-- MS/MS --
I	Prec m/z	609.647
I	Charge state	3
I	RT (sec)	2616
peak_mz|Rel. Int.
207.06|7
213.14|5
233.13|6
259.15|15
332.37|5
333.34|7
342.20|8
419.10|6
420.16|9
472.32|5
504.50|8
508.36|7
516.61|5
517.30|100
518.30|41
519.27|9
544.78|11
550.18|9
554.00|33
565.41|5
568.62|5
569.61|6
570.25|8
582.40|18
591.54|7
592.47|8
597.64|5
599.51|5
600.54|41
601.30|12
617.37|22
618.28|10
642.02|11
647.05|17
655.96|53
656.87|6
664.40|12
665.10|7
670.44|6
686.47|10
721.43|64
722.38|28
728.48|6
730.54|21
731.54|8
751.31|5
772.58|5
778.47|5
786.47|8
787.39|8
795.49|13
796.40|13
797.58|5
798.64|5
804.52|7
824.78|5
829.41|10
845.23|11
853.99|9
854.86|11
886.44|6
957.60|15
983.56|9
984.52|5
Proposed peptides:
1. LVIHATC(+57.02)PDVGFPSASR	very high
Elemental formula: C80H127N23O24S
Matched intensity: 52%
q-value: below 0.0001
Assigned peaks:
- 333.34: y3
- 420.16: y4
- 517.30: y5
- 664.40: y6
- 721.43: y7
- 751.31: y14^2
- 213.14: b2
- 795.49: b7
- 504.50: b9^2
- 554.00: b10^2
- 582.40: b11^2
- 655.96: b12^2
- 617.37: b6-18
- 544.78: b10-18^2
- 518.30: y5 iso1
- 618.28: b6-18 iso1
- 722.38: y7 iso1

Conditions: In terms of species, the sample is from Cutibacterium granulosum DSM 20700. The enzyme used for digestion was trypsin. Mass spectrometer: Orbitrap Fusion Lumos. Fragmentation method: CID. Fragments were measured at unit resolution, so match them within 0.5 m/z.